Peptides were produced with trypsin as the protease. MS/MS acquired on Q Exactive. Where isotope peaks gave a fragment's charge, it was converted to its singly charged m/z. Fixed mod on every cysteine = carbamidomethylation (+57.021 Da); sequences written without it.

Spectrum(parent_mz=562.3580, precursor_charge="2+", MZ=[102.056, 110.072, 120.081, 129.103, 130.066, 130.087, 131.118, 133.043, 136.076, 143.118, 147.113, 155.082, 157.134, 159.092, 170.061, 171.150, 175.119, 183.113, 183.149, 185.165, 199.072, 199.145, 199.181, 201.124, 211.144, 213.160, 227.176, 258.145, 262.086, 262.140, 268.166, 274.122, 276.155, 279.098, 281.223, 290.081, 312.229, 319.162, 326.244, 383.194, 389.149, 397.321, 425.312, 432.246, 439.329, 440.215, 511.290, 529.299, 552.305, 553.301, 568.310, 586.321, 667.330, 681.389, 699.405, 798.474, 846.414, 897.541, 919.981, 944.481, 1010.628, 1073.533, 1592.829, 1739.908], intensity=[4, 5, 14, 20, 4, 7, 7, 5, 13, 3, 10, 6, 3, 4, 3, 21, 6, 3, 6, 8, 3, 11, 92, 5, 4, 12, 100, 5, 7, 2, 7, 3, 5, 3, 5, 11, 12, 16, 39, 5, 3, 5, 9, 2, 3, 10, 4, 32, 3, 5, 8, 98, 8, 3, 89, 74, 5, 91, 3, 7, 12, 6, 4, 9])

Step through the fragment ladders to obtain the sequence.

The precursor at m/z 562.3580, charge 2+, has a neutral mass of 1122.701 Da.

From the C-terminus, the y series, with water plus one proton (19.018) as its origin:
y1 147.113: +128.095 = K
y2 262.140: +115.027 = D
y3 319.162: +57.022 = G
y4 432.246: +113.084 = L/I
y5 529.299: +97.053 = P
y6 586.321: +57.022 = G
y7 699.405: +113.084 = L/I
y8 798.474: +99.069 = V
y9 897.541: +99.067 = V
y10 1010.628: +113.087 = L/I
Last y ion to whole peptide (MH+): 113.08 = L/I

b ions: N-terminus first, starting mass one proton (1.007):
b2 227.176: +226.169 = a mass that would fit L/I + L/I
b3 326.244: +99.068 = V
b4 425.312: +99.068 = V

Match = ILVVLGPLGDK, mass (calc.) = 1122.701 Da. Telling L from I takes more than these masses.

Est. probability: 0.99
Peak assignments: 129.103 y1-18, 130.087 y1-17, 147.113 y1, 155.082 internal GP, 171.150 internal VV-28, 183.149 internal PL-28, 185.165 internal LV-28, 199.145 internal VV, 199.181 a2, 211.144 internal PL, 213.160 internal LV, 227.176 b2, 262.140 y2, 268.166 internal LGP, 312.229 internal LVV, 319.162 y3, 326.244 b3, 383.194 internal PLGD, 397.321 a4, 425.312 b4, 432.246 y4, 511.290 y5-18, 529.299 y5, 568.310 y6-18, 586.321 y6, 681.389 y7-18, 699.405 y7, 798.474 y8, 897.541 y9, 1010.628 y10